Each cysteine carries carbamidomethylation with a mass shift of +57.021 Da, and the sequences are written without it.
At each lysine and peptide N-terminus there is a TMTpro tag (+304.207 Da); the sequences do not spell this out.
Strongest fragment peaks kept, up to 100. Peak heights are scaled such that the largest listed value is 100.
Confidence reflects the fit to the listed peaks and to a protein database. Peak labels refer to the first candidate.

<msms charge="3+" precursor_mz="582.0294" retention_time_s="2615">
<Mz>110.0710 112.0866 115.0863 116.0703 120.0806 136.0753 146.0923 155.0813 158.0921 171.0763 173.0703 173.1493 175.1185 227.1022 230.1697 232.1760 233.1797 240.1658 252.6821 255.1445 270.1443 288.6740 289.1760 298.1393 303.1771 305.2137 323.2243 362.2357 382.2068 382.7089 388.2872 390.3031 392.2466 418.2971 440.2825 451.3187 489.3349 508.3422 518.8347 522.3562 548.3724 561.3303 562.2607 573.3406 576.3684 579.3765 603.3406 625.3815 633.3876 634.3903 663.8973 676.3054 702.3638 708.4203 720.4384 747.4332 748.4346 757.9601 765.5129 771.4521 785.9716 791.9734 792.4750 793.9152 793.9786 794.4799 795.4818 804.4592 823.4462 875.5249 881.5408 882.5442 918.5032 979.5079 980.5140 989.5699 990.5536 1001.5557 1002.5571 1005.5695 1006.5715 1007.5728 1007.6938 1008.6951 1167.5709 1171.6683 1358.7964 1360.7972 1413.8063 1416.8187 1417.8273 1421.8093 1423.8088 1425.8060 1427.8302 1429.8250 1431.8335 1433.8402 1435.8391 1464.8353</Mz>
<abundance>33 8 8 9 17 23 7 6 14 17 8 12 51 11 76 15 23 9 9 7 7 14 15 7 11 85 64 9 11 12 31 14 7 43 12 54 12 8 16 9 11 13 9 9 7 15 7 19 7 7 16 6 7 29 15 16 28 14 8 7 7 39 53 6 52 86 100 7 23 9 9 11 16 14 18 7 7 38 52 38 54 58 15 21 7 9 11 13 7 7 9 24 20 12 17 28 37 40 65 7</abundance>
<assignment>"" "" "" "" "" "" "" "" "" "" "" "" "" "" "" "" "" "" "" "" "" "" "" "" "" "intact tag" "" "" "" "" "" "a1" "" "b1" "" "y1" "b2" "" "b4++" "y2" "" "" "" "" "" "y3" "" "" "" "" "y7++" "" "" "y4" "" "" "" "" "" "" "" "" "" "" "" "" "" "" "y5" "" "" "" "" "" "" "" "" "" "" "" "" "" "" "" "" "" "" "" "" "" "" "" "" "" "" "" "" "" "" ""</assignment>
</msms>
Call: IAKDEGAK
Estimated probability: 90%
Modifications: only the fixed ones | Chemical formula: C59[13C]21H137N13[15N]6O22 | Monoisotopic mass: 1743.0712 Da | Intensity explained: 15% | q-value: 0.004 | From protein: ADP/ATP translocase 1 (SLC25A4, P12235) | Taxon: Homo sapiens | Measured neutral mass: 1743.066 Da | Residues whose order the peaks leave open: none

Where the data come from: Sampled organism(s): Homo sapiens. Digested with trypsin. Acquisition details: instrument Orbitrap Exploris 480, fragmentation HCD.